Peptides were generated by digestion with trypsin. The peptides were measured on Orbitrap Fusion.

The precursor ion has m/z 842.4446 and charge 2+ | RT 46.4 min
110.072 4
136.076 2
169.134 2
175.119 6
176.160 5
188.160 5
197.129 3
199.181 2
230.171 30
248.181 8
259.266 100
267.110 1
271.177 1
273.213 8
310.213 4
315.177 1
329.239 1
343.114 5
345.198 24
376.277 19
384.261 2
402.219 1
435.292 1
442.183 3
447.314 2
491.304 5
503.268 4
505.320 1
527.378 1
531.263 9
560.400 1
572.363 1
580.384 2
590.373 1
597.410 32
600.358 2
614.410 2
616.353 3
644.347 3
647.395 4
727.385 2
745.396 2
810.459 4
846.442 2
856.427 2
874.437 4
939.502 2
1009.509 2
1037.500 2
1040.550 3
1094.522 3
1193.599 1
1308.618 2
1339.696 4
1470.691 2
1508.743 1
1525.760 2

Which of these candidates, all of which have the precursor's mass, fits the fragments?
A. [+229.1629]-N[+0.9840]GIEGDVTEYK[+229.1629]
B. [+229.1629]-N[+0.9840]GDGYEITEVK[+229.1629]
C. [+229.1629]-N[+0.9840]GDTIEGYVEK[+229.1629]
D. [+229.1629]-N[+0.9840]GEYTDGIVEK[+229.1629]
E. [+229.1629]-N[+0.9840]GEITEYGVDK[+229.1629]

E, which is [+229.1629]-N[+0.9840]GEITEYGVDK[+229.1629]. How many b and y ions match? 7 for A, 5 for B, 6 for C, 7 for D and 18 for E.

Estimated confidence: confident, 99%
Fragment matches: 136.076 immonium Y | 230.171 intact tag | 345.198 b1 | 376.277 y1 | 402.219 b2 | 491.304 y2 | 503.268 a3 | 531.263 b3 | 572.363 y3-H2O | 590.373 y3 | 616.353 a4 | 644.347 b4 | 647.395 y4 | 727.385 b5-H2O | 745.396 b5 | 810.459 y5 | 846.442 a6 | 856.427 b6-H2O | 874.437 b6 | 939.502 y6 | 1009.509 a7 | 1037.500 b7 | 1040.550 y7 | 1094.522 b8 | 1193.599 b9 | 1308.618 b10 | 1339.696 y10